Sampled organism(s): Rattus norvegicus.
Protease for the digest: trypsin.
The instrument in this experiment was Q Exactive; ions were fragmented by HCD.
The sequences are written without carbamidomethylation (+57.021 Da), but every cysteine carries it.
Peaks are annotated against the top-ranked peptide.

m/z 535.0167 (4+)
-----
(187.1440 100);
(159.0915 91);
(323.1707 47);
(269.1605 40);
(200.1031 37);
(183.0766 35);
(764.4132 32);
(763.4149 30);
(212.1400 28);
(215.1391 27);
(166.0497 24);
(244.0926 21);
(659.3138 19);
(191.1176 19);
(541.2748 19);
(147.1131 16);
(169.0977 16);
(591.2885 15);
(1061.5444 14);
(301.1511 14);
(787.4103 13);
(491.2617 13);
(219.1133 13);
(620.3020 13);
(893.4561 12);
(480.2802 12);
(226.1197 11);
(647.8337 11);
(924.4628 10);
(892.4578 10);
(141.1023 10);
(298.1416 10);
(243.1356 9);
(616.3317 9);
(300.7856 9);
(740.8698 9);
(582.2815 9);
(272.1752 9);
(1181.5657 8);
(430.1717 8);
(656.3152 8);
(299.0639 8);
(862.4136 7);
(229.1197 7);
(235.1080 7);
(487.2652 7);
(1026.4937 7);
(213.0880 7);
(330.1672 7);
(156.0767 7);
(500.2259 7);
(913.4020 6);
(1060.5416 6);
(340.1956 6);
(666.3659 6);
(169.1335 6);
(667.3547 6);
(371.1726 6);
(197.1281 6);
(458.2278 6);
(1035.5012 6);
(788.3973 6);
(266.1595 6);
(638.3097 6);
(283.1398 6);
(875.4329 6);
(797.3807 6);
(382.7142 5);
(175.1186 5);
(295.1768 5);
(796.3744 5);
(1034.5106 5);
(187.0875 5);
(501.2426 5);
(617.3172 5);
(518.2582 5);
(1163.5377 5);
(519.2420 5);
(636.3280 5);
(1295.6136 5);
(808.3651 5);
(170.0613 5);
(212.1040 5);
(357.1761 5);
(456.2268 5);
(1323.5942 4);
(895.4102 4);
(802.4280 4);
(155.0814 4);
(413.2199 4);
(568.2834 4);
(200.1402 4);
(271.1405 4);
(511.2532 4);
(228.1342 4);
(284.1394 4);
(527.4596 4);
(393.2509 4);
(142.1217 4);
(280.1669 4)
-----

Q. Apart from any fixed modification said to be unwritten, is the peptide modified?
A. No, nothing to report.

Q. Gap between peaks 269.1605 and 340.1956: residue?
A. The step is 71.0351; alanine (A) has residue mass 71.0371 and matches it.

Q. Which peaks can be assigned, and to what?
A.
159.0915  imm. W
269.1605  y2
200.1031  b2
183.0766  b2-17
659.3138  y6
591.2885  y10^2
301.1511  b3
787.4103  y7
647.8337  y11^2
924.4628  y8
740.8698  y12^2
582.2815  y10-18^2
1181.5657  y10
430.1717  internal DQW
862.4136  y14^2
487.2652  y4
330.1672  internal TLD
340.1956  y3
458.2278  internal QTLD
1035.5012  y9-17
283.1398  b3-18
1034.5106  y9-18
518.2582  y9-17^2
357.1761  internal LDQ
511.2532  b5-18

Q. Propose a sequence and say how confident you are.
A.
#1 AQTLDQWLEQHKGDFAHL, 0.99
Another precursor seems to contribute: FAPPQPAEPWSFVK (3+), giving y1 147.1131, b2 219.1133, y3 393.2509, b4 413.2199, y4 480.2802, b5 541.2748, y6 763.4149, y7 892.4578, y9 1060.5416